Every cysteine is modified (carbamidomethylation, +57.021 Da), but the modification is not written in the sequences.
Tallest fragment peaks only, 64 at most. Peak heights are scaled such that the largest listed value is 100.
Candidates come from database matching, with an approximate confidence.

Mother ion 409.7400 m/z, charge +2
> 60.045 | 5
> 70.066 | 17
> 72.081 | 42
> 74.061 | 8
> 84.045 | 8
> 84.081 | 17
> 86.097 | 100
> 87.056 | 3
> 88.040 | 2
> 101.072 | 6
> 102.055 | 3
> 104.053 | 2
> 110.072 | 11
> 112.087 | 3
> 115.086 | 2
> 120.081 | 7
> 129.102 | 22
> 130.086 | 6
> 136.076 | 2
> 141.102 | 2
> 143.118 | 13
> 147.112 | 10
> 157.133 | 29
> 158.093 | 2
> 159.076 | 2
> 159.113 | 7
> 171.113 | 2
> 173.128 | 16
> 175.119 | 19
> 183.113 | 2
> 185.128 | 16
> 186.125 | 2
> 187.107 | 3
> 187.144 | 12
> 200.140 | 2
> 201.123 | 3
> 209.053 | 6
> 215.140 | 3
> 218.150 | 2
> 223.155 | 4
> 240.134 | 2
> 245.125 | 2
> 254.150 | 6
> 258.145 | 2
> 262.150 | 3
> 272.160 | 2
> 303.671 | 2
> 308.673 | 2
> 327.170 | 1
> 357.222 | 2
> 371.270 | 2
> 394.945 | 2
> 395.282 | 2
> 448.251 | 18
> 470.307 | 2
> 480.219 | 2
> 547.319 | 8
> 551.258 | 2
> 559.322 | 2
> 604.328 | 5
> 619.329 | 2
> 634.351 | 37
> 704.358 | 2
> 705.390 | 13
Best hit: IASVSVSR
Estimated confidence: 99%
Monoisotopic mass: 817.4658 Da
Mass error: -0.4 ppm
Intensity explained: 59%
Backbone bonds with an ion: 6 of 7
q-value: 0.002
Precursor neutral mass: 817.465 Da
Fragment matches: 175.119 (y1), 262.150 (y2), 448.251 (y4), 547.319 (y5), 634.351 (y6), 705.390 (y7), 185.128 (b2), 272.160 (b3), 158.093 (y1-NH3), 245.125 (y2-NH3), 308.673 (y6-H2O 2+), 254.150 (b3-H2O), 157.133 (a2), 159.076 (int. AS), 159.113 (int. SV-CO), 187.107 (int. SV), 240.134 (int. ASV-H2O), 258.145 (int. ASV), 60.045 (immonium S), 72.081 (immonium V), 86.097 (immonium L/I), 112.087 (immonium R-NH3)

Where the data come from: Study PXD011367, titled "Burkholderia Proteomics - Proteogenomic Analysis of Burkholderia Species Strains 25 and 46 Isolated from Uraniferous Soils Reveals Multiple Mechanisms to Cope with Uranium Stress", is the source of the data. The sample derives from Burkholderia sp. H5.7(2011). Experimental condition: strain: SRS-46; genome: SAMN08567954; material: cells; treatment: uranyl nitrate; dose: 1000 µM uranium; time: 1 day; medium: 4 M medium with 0.04% yeast extract. For digestion, trypsin was used. Which instrument? Q Exactive.